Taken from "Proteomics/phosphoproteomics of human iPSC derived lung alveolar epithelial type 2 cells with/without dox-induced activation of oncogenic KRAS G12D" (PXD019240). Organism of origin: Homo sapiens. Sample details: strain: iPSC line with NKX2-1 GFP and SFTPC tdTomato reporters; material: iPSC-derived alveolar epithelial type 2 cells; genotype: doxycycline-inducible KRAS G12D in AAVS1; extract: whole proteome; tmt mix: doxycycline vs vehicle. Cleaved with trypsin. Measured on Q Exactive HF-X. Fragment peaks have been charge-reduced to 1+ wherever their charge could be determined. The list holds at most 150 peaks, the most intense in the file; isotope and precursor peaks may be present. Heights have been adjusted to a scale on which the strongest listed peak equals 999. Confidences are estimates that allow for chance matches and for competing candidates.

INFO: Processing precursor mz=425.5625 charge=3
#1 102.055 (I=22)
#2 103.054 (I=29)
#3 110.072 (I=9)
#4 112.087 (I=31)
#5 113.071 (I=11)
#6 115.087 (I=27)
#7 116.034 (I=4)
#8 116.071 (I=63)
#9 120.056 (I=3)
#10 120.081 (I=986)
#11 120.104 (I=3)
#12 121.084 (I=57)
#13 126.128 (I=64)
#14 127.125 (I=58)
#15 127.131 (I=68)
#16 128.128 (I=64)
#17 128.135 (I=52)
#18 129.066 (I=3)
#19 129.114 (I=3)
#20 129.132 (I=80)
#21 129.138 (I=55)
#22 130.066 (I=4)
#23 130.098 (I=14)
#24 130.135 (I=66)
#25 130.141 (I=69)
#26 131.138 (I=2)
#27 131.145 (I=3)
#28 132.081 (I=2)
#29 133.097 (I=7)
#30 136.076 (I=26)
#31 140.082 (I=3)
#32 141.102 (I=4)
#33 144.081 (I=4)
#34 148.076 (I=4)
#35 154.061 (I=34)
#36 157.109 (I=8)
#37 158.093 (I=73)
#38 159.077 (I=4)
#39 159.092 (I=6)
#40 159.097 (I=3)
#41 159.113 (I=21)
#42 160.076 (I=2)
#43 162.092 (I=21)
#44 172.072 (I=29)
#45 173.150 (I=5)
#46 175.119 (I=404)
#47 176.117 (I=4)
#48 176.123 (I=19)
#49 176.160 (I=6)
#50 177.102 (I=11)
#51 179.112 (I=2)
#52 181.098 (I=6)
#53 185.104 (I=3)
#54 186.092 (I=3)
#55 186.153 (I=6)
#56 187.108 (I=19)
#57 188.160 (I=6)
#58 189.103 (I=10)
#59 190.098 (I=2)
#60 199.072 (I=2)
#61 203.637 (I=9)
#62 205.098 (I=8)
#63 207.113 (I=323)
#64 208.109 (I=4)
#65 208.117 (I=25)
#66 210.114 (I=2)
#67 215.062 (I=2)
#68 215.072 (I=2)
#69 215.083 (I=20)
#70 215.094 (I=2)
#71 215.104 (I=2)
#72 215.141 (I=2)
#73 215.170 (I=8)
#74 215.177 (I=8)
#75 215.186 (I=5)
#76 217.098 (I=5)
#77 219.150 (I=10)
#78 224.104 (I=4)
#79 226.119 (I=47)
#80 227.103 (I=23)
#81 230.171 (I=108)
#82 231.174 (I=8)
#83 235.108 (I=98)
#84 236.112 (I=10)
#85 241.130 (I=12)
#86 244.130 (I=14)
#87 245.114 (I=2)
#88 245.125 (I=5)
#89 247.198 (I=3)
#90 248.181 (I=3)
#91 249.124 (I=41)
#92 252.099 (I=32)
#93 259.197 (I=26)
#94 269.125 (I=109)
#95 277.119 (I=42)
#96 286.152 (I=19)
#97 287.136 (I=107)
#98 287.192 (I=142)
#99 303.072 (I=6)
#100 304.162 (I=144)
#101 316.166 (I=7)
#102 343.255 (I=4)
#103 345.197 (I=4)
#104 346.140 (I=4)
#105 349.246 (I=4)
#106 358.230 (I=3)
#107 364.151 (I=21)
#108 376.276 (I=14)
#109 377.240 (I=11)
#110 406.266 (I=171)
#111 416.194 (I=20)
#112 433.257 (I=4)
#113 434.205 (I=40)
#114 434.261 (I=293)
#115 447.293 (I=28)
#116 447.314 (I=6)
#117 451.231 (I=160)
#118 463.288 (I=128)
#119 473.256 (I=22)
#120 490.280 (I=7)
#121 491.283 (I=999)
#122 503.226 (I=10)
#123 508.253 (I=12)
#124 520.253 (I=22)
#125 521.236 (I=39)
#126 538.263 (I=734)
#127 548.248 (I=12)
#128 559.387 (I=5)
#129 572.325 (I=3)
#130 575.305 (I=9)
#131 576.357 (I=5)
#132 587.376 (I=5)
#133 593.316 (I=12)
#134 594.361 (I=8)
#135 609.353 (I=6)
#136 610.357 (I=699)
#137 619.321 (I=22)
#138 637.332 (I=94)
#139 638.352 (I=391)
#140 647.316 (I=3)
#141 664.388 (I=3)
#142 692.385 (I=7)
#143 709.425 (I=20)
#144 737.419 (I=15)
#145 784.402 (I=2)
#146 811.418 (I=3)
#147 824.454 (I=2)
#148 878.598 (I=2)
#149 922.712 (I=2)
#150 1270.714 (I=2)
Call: (+229.16)-GFGFVSFER [99%]
Theoretical neutral mass: 1273.6658 Da; Backbone bonds with an ion: 8 of 8; Observed mass: 1273.666 Da; Order not fixed by the main ion series: none
Assigned peaks:
  102.055 immonium E
  112.087 immonium R-NH3
  120.081 immonium F
  121.084 immonium F iso1
  126.128 tag reporter
  127.125 tag reporter
  127.131 tag reporter
  128.128 tag reporter
  128.135 tag reporter
  129.114 immonium R
  129.132 tag reporter
  129.138 tag reporter
  130.135 tag reporter
  130.141 tag reporter
  131.138 tag reporter
  131.145 tag reporter
  157.109 y1-H2O
  158.093 y1-NH3
  159.097 y1-NH3 iso1
  159.113 int. VS-CO
  175.119 y1
  176.123 y1 iso1
  177.102 int. FG-CO
  187.108 int. VS
  205.098 int. FG
  207.113 int. SF-CO
  208.117 int. SF-CO iso1
  217.098 int. SF-H2O
  226.119 y3(2+)
  230.171 tag ion
  231.174 tag ion iso1
  235.108 int. SF
  236.112 int. SF iso1
  249.124 int. FE-CO
  259.197 a1
  277.119 int. FE
  286.152 y2-H2O
  287.136 y2-NH3
  287.192 b1
  304.162 y2
  346.140 int. SFE-H2O
  364.151 int. SFE
  406.266 a2
  434.205 y3-NH3
  434.261 b2
  451.231 y3
  463.288 a3
  491.283 b3
  520.253 y4-H2O
  521.236 y4-NH3
  538.263 y4
  610.357 a4
  619.321 y5-H2O
  637.332 y5
  638.352 b4
  709.425 a5
  737.419 b5
  784.402 y6
  824.454 b6